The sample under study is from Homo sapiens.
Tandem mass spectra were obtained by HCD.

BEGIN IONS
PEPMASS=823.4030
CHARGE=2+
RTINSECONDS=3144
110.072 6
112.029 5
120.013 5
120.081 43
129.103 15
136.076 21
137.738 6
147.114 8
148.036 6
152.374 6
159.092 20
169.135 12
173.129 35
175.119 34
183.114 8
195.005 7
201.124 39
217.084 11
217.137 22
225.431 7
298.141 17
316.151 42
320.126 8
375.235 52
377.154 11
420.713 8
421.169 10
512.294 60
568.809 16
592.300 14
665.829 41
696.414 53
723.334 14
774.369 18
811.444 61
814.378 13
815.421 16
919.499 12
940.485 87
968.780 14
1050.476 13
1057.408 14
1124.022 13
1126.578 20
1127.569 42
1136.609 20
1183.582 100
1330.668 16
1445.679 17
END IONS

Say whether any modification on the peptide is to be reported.
No modification to report.

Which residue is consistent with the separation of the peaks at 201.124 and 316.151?
Difference 115.027, in line with aspartate (D) (residue mass 115.027).

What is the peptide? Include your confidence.
VTDFGWEDALHTVR 0.99

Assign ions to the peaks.
175.119 [y1 +R], 375.235 [y3 +TV], 512.294 [y4 +H], 696.414 [y6 +AL], 811.444 [y7 +D], 940.485 [y8 +E], 1126.578 [y9 +W], 1183.582 [y10 +G], 592.300 [y10++], 1330.668 [y11 +F], 665.829 [y11++], 1445.679 [y12 +D], 201.124 [b2 +VT], 316.151 [b3 +D], 183.114 [b2-H2O], 298.141 [b3-H2O], 173.129 [a2], 217.084 [int(TD)], 320.126 [int(DFG)], 421.169 [int(TDFG)], 110.072 [immonium H], 120.081 [immonium F], 159.092 [immonium W]

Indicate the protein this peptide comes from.
Dual specificity protein phosphatase 22 (DUSP22, Q9NRW4), residues 106 to 119.